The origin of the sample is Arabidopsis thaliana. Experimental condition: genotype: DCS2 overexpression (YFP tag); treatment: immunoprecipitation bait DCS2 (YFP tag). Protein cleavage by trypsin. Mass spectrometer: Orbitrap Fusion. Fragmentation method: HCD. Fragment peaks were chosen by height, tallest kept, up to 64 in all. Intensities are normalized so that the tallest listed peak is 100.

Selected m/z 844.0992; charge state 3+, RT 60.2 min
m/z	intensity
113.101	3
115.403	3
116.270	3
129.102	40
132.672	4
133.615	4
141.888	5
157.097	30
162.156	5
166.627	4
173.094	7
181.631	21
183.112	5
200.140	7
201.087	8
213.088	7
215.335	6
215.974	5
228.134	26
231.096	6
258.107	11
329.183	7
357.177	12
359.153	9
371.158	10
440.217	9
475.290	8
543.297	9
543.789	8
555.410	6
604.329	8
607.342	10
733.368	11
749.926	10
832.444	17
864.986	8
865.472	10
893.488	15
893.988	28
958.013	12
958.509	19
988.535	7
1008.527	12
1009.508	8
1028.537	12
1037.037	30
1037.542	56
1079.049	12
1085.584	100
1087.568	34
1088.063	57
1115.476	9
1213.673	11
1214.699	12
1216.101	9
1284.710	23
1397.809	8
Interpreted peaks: 475.290: y5; 604.329: y6 +E; 733.368: y7 +E; 832.444: y8 +V; 988.535: y10 +GV; 1085.584: y11 +P; 543.297: y11(2+); 1213.673: y12 +K; 607.342: y12(2+); 1284.710: y13 +A; 1397.809: y14 +I; 749.926: y15(2+) +T; 864.986: y17(2+) +TE; 893.488: y18(2+) +G; 958.013: y19(2+) +E; 1008.527: y20(2+) +T; 1037.037: y21(2+) +G; 1087.568: y22(2+) +T; 1216.101: y25(2+) +GAE; 157.097: b2 +VG; 228.134: b3 +A; 357.177: b4 +E; 1079.049: b22(2+); 1028.537: y21-17(2+); 440.217: b5-18; 1115.476: b12-18; 129.102: a2; 200.140: a3; 329.183: a4; 173.094: int AE-28; 201.087: int AE; 213.088: int ET-18; 231.096: int ET; 258.107: int GAE; 359.153: int GAET; 893.988: y18(2+) M+1; 958.509: y19(2+) M+1; 1037.542: y21(2+) M+1; 1088.063: y22(2+) M+1
Leading candidate: VGAETGTEGTETIAKPGVVEETGGIK
Conf.: 99%
Modified residues: none | Elemental formula: C107H180N28O42 | Calculated monoisotopic mass: 2529.2810 Da | Bonds covered: 20 of 25 | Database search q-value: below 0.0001 | Neutral mass: 2529.276 Da | Order not fixed by the main ion series: T10-E11, G17-V18, G23-K26